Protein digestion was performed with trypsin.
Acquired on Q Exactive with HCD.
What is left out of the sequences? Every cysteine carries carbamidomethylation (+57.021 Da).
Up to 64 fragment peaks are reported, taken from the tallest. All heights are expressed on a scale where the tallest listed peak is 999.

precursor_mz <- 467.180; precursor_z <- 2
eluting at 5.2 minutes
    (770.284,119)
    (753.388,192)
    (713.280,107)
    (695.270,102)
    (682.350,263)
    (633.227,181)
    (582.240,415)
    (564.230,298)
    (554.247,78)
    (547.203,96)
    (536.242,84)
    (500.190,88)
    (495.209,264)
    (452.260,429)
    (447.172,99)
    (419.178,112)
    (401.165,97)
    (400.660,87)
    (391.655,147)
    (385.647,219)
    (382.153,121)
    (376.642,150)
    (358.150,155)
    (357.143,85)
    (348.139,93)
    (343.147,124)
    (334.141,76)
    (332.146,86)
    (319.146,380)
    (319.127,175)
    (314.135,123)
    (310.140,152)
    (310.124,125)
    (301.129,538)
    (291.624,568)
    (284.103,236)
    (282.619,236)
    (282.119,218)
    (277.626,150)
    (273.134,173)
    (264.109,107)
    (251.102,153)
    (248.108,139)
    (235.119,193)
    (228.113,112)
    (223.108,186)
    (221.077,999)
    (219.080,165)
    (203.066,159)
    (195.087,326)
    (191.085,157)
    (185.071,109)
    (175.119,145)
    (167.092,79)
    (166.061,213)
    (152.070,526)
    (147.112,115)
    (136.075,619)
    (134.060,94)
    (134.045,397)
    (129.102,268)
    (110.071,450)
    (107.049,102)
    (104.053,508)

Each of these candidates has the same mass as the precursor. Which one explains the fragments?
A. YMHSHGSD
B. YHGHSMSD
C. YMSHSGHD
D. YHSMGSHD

B

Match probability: 0.99
Peaks accounted for: 134.045 is y1 +D | 221.077 is y2 +S | 633.227 is y6 | 770.284 is y7 +H | 385.647 is y7^2 | 301.129 is b2 +YH | 358.150 is b3 +G | 495.209 is b4 +H | 248.108 is b4^2 | 582.240 is b5 +S | 291.624 is b5^2 | 713.280 is b6 +M | 357.143 is b6^2 | 400.660 is b7^2 +S | 203.066 is y2-18 | 376.642 is y7-18^2 | 564.230 is b5-18 | 282.619 is b5-18^2 | 695.270 is b6-18 | 348.139 is b6-18^2 | 391.655 is b7-18^2 | 273.134 is a2 | 554.247 is a5 | 167.092 is HG-28 internal | 191.085 is SM-28 internal | 195.087 is HG internal | 219.080 is SM internal | 264.109 is GHS-18 internal | 282.119 is GHS internal | 332.146 is HGH internal | 419.178 is HGHS internal | 104.053 is immonium M | 110.071 is immonium H | 136.075 is immonium Y